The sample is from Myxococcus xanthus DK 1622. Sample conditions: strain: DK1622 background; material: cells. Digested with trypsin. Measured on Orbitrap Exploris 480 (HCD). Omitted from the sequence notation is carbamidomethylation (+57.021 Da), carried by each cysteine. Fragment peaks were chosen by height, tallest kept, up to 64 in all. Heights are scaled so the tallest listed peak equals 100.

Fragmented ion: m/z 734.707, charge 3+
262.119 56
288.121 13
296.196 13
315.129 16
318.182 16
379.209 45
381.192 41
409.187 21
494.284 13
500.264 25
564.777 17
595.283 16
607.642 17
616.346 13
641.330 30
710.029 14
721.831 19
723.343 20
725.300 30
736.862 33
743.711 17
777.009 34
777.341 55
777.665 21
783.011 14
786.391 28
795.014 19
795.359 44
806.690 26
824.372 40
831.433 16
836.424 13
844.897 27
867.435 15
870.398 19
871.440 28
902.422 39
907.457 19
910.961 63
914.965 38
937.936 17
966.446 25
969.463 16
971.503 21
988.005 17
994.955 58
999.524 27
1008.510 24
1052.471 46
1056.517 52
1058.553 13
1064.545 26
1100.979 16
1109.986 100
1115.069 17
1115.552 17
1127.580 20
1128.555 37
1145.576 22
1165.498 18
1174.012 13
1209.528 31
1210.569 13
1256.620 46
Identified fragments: y10++ at 500.264; y8 at 831.433; y19-H2O++ at 910.961; y10 at 999.524; y12 at 1127.580; b11-H2O at 1128.555
Candidate: EAYGIEVDVVAGPATDNAVGVR, probability 60%
Measured neutral mass: 2201.099 Da
Looks chimeric with: GFGFIAQDDGGADVFCHHTAIQTDGFR/4 at m/z 735.58, with b3 at 262.119; y3 at 379.209; b4 at 409.187; y5 at 595.283; y6 at 723.343; y7 at 836.424; y8 at 907.457; y9 at 1008.510; y10 at 1145.576